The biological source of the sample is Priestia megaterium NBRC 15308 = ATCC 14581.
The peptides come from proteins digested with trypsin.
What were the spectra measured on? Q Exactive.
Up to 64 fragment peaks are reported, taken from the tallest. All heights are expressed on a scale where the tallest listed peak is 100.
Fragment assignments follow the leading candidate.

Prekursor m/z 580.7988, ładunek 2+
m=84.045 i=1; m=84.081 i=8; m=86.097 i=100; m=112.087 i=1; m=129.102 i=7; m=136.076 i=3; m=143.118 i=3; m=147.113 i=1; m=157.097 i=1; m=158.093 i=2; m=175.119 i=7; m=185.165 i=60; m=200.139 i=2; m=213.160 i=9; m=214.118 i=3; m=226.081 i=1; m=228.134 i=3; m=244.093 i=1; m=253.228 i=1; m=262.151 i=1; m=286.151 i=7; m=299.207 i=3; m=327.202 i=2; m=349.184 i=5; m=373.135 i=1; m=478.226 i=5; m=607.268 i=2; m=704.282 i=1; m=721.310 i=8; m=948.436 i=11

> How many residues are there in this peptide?
Length: 11 residues.

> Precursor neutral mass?
The calculation (m/z − 1.00728) × 2 returns 1159.583 Da.

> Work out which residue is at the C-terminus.
Arginine, i.e. R.

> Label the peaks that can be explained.
- 86.097: L/I immonium
- 185.165: a2
- 948.436: y9
- 213.160: b2
- 721.310: y6
- 129.102: internal VG-CO
- 175.119: y1
- 478.226: y4
- 349.184: y3
- 299.207: a4
- 228.134: internal IN
- 214.118: internal VGG
- 607.268: y5
- 158.093: y1-NH3
- 327.202: b4
- 200.139: internal IN-CO
- 704.282: y6-NH3
- 157.097: internal VG
- 84.045: E-H2O immonium
- 112.087: R-NH3 immonium
- 262.151: y2
- 226.081: internal NE-H2O
- 244.093: internal NE
- 373.135: internal NEE

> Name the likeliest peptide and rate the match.
IVGGINEESSR
Est. probability: 0.99
Next best: none in contention

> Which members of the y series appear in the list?
y1, y2, y3, y4, y5, y6 and y9.